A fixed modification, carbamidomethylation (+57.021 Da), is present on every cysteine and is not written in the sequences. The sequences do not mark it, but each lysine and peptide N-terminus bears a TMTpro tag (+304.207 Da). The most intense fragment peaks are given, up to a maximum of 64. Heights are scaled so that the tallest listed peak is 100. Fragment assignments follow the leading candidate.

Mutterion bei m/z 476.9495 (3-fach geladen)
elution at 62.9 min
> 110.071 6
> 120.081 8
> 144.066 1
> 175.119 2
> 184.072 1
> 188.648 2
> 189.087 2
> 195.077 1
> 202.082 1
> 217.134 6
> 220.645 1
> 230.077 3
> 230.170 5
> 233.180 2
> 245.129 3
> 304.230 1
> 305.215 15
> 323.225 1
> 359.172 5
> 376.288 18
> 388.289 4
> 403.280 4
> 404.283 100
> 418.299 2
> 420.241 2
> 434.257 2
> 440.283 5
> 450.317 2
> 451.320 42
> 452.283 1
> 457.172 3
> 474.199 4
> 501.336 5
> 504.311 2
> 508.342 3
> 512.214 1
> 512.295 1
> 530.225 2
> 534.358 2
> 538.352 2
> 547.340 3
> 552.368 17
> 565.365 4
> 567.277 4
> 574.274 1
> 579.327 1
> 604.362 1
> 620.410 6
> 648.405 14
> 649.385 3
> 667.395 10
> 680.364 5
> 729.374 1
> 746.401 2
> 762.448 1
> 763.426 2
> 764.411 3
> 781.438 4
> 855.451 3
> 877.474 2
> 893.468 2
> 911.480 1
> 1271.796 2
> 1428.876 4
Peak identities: y1+ +K at 451.320, y2+ +T at 552.368, y3+ +D at 667.395, y4+ +N at 781.438, b1+ +V at 404.283, b2+ +P at 501.336, b3+ +F at 648.405, b4+ +N at 762.448, b5+ +D at 877.474, y2-H2O+ at 534.358, y3-H2O+ at 649.385, y4-H2O+ at 763.426, y4-NH3+ at 764.411, y5-NH3+ at 911.480, a1+ at 376.288, a3+ at 620.410, internal-ND-CO at 202.082, internal-PF-CO at 217.134, internal-ND at 230.077, internal-PF at 245.129, internal-PFN at 359.172, internal-PFND at 474.199, imm(F) at 120.081, tag ion at 305.215
Proposed sequence: VPFNDTK
Match probability: 99%
Molecular formula: C53[13C]14H107N11[15N]4O18
Precursor mass error: -0.2 ppm
Explained intensity: 74%
Bonds covered: 6 of 6
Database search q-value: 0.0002
Source protein: Protein phosphatase 1 regulatory subunit 21 (Ppp1r21, F1LYZ8)
Protein positions: 226-232
Protein's organism: Rattus norvegicus
Residues whose order the peaks leave open: none

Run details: Organism(s): Rattus norvegicus. Experimental condition: material: hippocampus; time: young adult (8 weeks old at start); tmt mix: ethanol gavage and water gavage rats; fraction: 9. Protein cleavage by trypsin. The measurements were made on Q Exactive HF.